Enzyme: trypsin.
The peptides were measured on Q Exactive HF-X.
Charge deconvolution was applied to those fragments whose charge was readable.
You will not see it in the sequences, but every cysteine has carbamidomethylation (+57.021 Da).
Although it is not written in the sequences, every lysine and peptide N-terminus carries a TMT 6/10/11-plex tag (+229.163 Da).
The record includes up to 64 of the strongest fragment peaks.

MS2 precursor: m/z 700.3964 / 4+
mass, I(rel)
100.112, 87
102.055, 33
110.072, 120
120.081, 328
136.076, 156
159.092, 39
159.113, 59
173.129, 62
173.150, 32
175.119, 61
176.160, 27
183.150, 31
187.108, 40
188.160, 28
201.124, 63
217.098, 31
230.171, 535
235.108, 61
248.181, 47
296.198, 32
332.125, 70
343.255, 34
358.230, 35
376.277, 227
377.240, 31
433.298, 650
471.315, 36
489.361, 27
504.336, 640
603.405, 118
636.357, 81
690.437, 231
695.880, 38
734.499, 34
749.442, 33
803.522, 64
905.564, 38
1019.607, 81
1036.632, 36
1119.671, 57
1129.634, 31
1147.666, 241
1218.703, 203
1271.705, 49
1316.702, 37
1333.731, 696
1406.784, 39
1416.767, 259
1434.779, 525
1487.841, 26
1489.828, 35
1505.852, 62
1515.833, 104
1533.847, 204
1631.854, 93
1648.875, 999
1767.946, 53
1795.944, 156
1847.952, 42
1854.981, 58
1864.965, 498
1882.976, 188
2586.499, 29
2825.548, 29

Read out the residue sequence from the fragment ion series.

Precursor m/z = 700.3964, charge = 4+, neutral mass = 2797.556 Da.

y fragments, read from the C-terminus, starting with one water and one proton (19.018):
y1 376.277: +357.259 = K(+229.16)
y2 433.298: +57.021 = G
y3 504.336: +71.038 = A
y4 603.405: +99.069 = V
y5 690.437: +87.032 = S
y6 803.522: +113.085 = L/I
Between the last y ion and the whole peptide (MH+): 1995.04 = a gap of unknown composition

The b series is read from the N-terminus and starts from a proton (1.007):
b1 377.240: +376.233 = F with the terminal +229.16
b2 734.499: +357.259 = K(+229.16)
b4 905.564: +171.065 = a gap (could be G + N, in either order)
b5 1019.607: +114.043 = N
b6 1147.666: +128.059 = Q
b7 1218.703: +71.037 = A
b8 1333.731: +115.028 = D
b9 1434.779: +101.048 = T
b10 1533.847: +99.068 = V
b11 1648.875: +115.028 = D
b12 1795.944: +147.069 = F
b13 1882.976: +87.032 = S

Between the cleavages of b 1882.976 and y 803.522, by the precursor mass: 113.07 = L/I

These steps get as far as FK<gap 171.065>NQADTVDFSLLSVAGK, leaving the gaps open. I and L are not distinguished.

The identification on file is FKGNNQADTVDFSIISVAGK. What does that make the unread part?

GN accounts for the 171.065 gap (calc. 171.064).
Its calculated mass is 2797.558 Da, and the precursor gives 2797.556.

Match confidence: 0.99
Assignments:
1648.875 b11
1333.731 b8
433.298 y2
504.336 y3
230.171 cleaved tag
1434.779 b9
1864.965 b13-18
120.081 F immonium
1416.767 b9-18
1147.666 b6
690.437 y5
376.277 y1
1533.847 b10
1218.703 b7
1882.976 b13
1795.944 b12
603.405 y4
1515.833 b10-18
1631.854 b11-17
1019.607 b5
803.522 y6
201.124 int(TV)
173.129 int(TV-28)
1505.852 a10
235.108 int(FS)
159.113 int(SV-28)
1854.981 a13
1119.671 a6
1767.946 a12
187.108 int(SV)
1406.784 a9
905.564 b4
1316.702 b8-17
734.499 b2
377.240 b1
217.098 int(FS-18)